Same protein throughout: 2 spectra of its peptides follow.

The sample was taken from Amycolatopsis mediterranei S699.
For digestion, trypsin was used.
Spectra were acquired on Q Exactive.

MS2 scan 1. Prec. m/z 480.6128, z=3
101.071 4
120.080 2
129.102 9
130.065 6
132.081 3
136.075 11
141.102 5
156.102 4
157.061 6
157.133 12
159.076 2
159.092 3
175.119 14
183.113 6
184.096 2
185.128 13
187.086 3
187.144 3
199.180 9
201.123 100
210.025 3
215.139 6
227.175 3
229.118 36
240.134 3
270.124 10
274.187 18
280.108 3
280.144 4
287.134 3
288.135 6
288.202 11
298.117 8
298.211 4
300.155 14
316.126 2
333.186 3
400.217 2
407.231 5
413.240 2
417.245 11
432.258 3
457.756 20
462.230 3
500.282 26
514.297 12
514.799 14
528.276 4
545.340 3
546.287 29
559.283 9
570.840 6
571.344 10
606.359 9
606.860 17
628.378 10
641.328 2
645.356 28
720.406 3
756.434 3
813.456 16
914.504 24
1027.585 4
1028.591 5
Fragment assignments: y1 +R at 175.119; y2 +V at 274.187; y4 +PE at 500.282; y5 +K at 628.378; y6 +Q at 756.434; y7 +G at 813.456; y7++ at 407.231; y8 +T at 914.504; y8++ at 457.756; y9 +I at 1027.585; y9++ at 514.297; y10++ +L at 570.840; y11++ +A at 606.359; b2 +DL at 229.118; b3 +A at 300.155; b4 +L at 413.240; a2 at 201.123; LA-CO internal at 157.133; TG internal at 159.076; LA internal at 185.128; IT-CO internal at 187.144; LI-CO internal at 199.180; IT internal at 215.139; LI internal at 227.175; TGQ internal at 287.134; LAL internal at 298.211; ITGQ internal at 400.217; Q immonium at 101.071; y9++ isotope at 514.799; y9 isotope at 1028.591
Peptide call: DLALITGQKPEVR
Reliability: confident

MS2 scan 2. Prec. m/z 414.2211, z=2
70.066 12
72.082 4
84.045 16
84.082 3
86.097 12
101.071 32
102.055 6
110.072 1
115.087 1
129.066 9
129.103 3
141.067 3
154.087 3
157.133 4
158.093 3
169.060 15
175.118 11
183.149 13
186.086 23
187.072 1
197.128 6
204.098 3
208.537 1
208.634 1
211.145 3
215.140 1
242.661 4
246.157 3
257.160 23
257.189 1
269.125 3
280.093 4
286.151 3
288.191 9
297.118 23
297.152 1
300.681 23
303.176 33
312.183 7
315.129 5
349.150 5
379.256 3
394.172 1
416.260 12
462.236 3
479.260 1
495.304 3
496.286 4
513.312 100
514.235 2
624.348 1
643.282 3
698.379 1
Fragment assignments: y1 +R at 175.118; y2 +A at 246.157; y3 +G at 303.176; y4 +I at 416.260; y4++ at 208.634; y5 +P at 513.312; y5++ at 257.160; b2 +EG at 187.072; b3 +Q at 315.129; y1-NH3 at 158.093; y3-NH3 at 286.151; y5-NH3 at 496.286; y6-NH3 at 624.348; b2-H2O at 169.060; b3-H2O at 297.118; b4-H2O at 394.172; a1 at 102.055; GA internal at 129.066; PI-CO internal at 183.149; GQ internal at 186.086; PI internal at 211.145; P immonium at 70.066; E-H2O immonium at 84.045; L/I immonium at 86.097; Q immonium at 101.071
Peptide call: EGQPIGAR
Reliability: confident

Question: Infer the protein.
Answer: Large ribosomal subunit protein uL5 (rplE, A0A9R0NRD2).

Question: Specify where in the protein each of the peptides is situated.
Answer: DLALITGQKPEVR (63-75), EGQPIGAR (88-95).

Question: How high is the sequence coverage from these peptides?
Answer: That is 21 of 187 residues, so 11%.